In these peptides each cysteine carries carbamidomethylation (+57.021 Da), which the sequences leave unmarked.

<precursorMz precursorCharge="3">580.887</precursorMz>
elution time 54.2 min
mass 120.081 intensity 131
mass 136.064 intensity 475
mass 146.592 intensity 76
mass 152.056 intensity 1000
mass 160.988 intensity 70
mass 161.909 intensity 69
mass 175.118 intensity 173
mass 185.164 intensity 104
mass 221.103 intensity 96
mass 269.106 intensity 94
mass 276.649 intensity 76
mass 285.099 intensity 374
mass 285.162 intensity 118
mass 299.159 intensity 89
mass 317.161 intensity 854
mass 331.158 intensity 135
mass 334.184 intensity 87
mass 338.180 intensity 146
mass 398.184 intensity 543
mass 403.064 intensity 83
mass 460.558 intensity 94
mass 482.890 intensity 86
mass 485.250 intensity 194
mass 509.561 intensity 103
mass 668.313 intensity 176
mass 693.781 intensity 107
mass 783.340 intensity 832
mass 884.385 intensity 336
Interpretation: M[+15.9949]HLPS[+79.9663]PTDS[+79.9663]NFYR
Estimated confidence: high
Runners-up: -
Modifications: oxidation on M1, phosphorylation on S5 and phosphorylation on S9 | Elemental formula: C69H103N19O28P2S | Bonds covered: 5 of 12 | From protein: Epidermal growth factor receptor (EGFR, P00533) | Residues: 987-999 | Species: Homo sapiens | Residues the ladder does not order: M1-H2, P4-N10
Fragment assignments: 120.081 is Imm-F, 175.118 is y1, 221.103 is b2-64, 285.099 is b2, 331.158 is b6-98^2+, 334.184 is b3-64, 338.180 is y2, 398.184 is b3, 485.250 is y3, 668.313 is y5-98, 783.340 is y6-98, 884.385 is y7-98

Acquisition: The specimen is from Homo sapiens. Experimental condition: material: cancer cell line. Protein cleavage by trypsin. Source instrument: Q Exactive Plus.